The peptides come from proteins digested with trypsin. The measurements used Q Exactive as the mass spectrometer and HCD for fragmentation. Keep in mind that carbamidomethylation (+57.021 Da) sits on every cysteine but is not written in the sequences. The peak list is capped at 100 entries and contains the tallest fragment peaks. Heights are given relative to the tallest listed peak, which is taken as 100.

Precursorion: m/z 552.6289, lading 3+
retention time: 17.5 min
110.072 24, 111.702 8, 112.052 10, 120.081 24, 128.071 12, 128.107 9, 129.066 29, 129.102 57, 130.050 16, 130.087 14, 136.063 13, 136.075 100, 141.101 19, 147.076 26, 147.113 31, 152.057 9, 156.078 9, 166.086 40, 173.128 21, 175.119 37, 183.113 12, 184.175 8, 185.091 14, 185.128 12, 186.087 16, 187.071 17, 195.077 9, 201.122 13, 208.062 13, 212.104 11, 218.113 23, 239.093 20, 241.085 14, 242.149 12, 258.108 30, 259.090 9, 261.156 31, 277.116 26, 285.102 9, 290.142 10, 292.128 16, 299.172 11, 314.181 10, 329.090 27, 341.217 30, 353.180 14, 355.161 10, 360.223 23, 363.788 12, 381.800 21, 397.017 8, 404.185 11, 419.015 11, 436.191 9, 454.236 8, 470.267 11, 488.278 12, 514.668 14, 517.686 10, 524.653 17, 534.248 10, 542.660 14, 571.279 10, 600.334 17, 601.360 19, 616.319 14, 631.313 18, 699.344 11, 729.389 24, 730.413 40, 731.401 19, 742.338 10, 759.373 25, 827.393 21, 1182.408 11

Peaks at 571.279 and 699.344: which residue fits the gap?
The spacing comes out at 128.065. That corresponds to glutamine (Q), residue mass 128.059.

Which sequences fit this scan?
KGQQEQQVELQVGGK
Confidence: firm
Competing matches: nothing close

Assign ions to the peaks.
mz,ion
147.113,y1
261.156,y3
360.223,y4
488.278,y5
601.360,y6
730.413,y7
314.181,b3
571.279,b5
699.344,b6
827.393,b7
129.102,y1-18
130.087,y1-17
470.267,y9-18^2+

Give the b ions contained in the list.
b3, b5, b6 and b7.

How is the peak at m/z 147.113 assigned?
m/z 147.113 is identified as y1, representing the last residue (K), charge 1+.

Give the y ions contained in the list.
y1, y3, y4, y5, y6 and y7.

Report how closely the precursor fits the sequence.
Using the theoretical m/z of 552.6286, one obtains an error of +0.6 ppm.